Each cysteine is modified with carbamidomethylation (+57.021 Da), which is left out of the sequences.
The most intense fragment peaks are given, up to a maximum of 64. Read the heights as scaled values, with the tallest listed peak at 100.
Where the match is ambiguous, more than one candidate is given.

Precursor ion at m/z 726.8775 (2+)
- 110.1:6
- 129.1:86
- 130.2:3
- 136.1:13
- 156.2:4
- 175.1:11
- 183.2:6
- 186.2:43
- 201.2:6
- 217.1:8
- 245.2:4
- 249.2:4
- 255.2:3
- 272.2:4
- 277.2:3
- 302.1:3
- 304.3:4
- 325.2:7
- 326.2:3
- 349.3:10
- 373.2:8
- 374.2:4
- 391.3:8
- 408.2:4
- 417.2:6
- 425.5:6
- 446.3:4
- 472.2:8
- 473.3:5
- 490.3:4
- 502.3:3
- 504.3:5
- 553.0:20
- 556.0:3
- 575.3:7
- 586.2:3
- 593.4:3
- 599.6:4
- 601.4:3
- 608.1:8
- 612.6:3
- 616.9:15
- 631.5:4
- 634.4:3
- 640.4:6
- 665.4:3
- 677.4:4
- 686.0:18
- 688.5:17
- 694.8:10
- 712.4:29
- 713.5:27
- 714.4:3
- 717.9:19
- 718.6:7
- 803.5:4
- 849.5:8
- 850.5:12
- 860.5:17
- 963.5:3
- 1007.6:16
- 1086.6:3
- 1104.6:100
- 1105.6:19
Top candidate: YGKPFGDIAISER (0.99)
Intensity explained: 42% | Backbone bonds with an ion: 10 of 12 | Order not fixed by the main ion series: Y1-G2, I8-A9
Peak labels: 175.1 = y1, 304.3 = y2, 349.3 = b3, 373.2 = y3-H2O, 391.3 = y3, 446.3 = b4, 504.3 = y4, 553.0 = y10^2, 593.4 = b5, 616.9 = y11^2, 688.5 = y6, 717.9 = precursor-H2O^2, 803.5 = y7, 850.5 = a8, 860.5 = y8, 1007.6 = y9, 1086.6 = y10-H2O, 1104.6 = y10, 1105.6 = y10+i

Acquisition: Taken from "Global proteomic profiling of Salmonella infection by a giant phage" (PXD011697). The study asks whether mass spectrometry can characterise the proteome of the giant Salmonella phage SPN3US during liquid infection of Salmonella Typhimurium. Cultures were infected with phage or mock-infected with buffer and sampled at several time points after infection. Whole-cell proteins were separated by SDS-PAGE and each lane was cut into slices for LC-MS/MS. Sample details: organism: Salmonella enterica serovar Typhimurium; material: cells; medium: M9CA medium with glucose. Protein digestion was performed with trypsin. The peptides were measured on Orbitrap Fusion Lumos. The fragment scans are low resolution (about ±0.5 m/z).